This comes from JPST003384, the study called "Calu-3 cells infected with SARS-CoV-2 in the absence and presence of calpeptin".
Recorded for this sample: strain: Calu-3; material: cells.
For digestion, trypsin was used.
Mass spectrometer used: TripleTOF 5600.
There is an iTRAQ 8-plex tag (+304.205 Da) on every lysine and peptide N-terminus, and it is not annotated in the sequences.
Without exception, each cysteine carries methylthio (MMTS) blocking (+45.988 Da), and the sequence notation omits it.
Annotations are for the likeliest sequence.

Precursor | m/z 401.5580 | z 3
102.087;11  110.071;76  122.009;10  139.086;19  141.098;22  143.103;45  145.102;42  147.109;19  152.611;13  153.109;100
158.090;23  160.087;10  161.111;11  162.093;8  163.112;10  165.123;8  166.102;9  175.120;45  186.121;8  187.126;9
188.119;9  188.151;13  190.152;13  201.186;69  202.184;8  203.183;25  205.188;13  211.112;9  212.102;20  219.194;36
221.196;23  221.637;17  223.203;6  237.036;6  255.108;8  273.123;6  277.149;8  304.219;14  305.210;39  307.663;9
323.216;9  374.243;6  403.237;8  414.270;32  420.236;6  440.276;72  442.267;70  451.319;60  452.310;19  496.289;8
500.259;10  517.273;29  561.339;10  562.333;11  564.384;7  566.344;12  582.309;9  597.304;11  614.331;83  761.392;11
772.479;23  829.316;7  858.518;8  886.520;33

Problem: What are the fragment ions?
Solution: y1 at 175.120 | y3 at 403.237 | y4 at 517.273 | y5 at 614.331 | y5^2 at 307.663 | y6 at 761.392 | b1 at 442.267 | b1^2 at 221.637 | y1-NH3 at 158.090 | y2-NH3 at 273.123 | y5-NH3 at 597.304 | a1 at 414.270 | a2 at 561.339 | Imm-H at 110.071 | tag ion at 305.210

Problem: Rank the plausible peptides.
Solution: HFPNIDR
Probability correct: 98%

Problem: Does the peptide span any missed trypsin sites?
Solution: Count: 0.

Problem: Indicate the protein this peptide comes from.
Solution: Cytoplasmic dynein 1 heavy chain 1 (DYNC1H1, Q14204), residues 2857 to 2863.